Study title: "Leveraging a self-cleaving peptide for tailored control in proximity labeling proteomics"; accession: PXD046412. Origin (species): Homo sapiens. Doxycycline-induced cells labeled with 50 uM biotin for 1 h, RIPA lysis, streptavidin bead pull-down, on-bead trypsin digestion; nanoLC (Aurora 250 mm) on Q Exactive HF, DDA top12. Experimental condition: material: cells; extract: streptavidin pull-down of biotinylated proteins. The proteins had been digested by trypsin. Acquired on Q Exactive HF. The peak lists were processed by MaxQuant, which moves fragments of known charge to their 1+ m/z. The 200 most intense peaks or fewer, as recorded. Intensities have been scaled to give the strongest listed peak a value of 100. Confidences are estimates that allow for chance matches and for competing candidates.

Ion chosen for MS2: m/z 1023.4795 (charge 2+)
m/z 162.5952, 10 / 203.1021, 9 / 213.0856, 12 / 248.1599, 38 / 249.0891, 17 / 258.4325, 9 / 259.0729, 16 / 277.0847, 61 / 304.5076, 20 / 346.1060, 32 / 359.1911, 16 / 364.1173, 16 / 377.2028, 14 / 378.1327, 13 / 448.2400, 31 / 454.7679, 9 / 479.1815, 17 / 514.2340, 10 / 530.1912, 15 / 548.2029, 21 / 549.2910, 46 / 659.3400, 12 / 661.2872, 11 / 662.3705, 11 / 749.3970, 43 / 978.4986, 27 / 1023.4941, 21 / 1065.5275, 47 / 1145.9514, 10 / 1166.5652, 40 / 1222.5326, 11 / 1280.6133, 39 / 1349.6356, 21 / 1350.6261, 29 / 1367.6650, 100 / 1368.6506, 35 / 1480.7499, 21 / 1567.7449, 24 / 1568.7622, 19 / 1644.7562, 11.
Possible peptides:
#1 TTM[Oxidation]ESISNTSTQSLTAETK, very high, 99%
Modified residues: oxidation on M3
Molecular formula: C81H140N22O37S
Error: -1.3 ppm
Backbone bonds with an ion: 13 of 18
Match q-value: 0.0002
Measured neutral mass: 2044.944 Da
Peak assignments:
248.1599,y2
377.2028,y3
448.2400,y4
549.2910,y5
662.3705,y6
749.3970,y7
978.4986,y9
1065.5275,y10
1280.6133,y12
1367.6650,y13
1480.7499,y14
203.1021,b2
479.1815,b4
359.1911,y3-H2O
1349.6356,y13-H2O
1350.6261,y13-NH3
548.2029,b5-H2O
661.2872,b6-H2O
249.0891,internal TM[Oxidation]
259.0729,internal M[Oxidation]E-H2O
277.0847,internal M[Oxidation]E
346.1060,internal M[Oxidation]ES-H2O
364.1173,internal M[Oxidation]ES
378.1327,internal TM[Oxidation]E